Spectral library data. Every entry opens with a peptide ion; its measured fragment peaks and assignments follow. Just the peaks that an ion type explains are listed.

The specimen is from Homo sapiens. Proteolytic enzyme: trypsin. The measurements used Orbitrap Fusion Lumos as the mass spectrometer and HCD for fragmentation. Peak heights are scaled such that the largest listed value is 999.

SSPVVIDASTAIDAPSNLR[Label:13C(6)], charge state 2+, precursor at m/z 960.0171
* (169.1339 280) [int(PV-CO)]
* (181.1396 67) [y1]
* (197.1289 384) [int(PV)]
* (254.1140 188) [b3-H2O]
* (272.1245 116) [b3]
* (284.1243 52) [int(DAP)]
* (284.1607 61) [int(SPV)]
* (296.1973 323) [int(PVV)]
* (343.1979 136) [a4]
* (353.1824 96) [b4-H2O]
* (371.1930 294) [b4]
* (383.2300 46) [int(SPVV)]
* (409.2814 53) [int(PVVI)]
* (442.2667 57) [a5]
* (452.2506 108) [b5-H2O]
* (470.2617 145) [b5]
* (524.3096 84) [int(PVVID)]
* (575.3241 87) [y5-NH3]
* (592.3524 280) [y5]
* (663.3896 999) [y6]
* (778.4174 175) [y7]
* (891.5015 170) [y8]
* (916.5056 70) [y18^2]
* (962.5400 168) [y9]
* (1063.5876 178) [y10]
* (1150.6180 278) [y11]
* (1221.6548 300) [y12]
* (1318.6691 58) [y13-H2O]
* (1336.6825 389) [y13]
* (1432.7324 43) [y14-NH3]
* (1449.7662 360) [y14]
* (1548.8341 124) [y15]
Probability: 99%